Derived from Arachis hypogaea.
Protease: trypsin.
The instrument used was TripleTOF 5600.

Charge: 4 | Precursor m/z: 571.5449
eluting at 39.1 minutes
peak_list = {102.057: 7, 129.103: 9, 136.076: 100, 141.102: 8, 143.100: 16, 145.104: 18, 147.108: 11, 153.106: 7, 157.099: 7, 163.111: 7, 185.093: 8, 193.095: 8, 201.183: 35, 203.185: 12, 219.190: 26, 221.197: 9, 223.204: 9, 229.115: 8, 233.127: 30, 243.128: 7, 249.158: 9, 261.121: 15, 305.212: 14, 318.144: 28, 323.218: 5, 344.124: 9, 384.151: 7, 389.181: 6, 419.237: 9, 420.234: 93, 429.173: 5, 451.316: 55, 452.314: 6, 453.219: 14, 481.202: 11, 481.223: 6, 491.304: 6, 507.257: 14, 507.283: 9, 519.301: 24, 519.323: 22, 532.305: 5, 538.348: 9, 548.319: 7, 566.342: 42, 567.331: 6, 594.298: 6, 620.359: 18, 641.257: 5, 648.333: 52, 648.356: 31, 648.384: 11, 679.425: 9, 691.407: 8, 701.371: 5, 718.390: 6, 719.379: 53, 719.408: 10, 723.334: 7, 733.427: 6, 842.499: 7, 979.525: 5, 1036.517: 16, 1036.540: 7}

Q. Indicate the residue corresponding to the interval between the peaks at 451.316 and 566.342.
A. Between the peaks lies a gap of 115.026, matching aspartate (D), for which the residue mass is 115.027.

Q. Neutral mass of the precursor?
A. Mass (neutral) 2282.150 Da, computed as (m/z − 1.00728) × 4.

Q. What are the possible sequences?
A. (+304.21)-DVEAPYGYIEYLDK(+304.21) - 0.99

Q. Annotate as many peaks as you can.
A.
ion	m/z
E immonium	102.06
Y immonium	136.08
internal VE	229.12
internal PY-CO	233.13
internal IE	243.13
internal PY	261.12
whole tag	305.21
internal PYG	318.14
internal YGY	384.15
internal APYG	389.18
b1	420.23
y1	451.32
y1 13C	452.31
internal PYGY	481.20
a2	491.30
b2	519.30
y2-H2O	548.32
y2	566.34
a3	620.36
b3	648.36
y3	679.43
b4-H2O	701.37
b4	719.38
internal PYGYIE	723.33
y4	842.50
b6	979.53
b7	1036.52

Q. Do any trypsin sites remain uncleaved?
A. No missed sites.

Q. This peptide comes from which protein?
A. Bet v I/Major latex protein domain-containing protein (Ahy_B08g090263, A0A444XZU4), residues 142 to 155; the same sequence is also encoded elsewhere (other genes: 1).

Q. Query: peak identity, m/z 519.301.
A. m/z 519.301, ion b2, the first 2 residues (DV), charge 1+.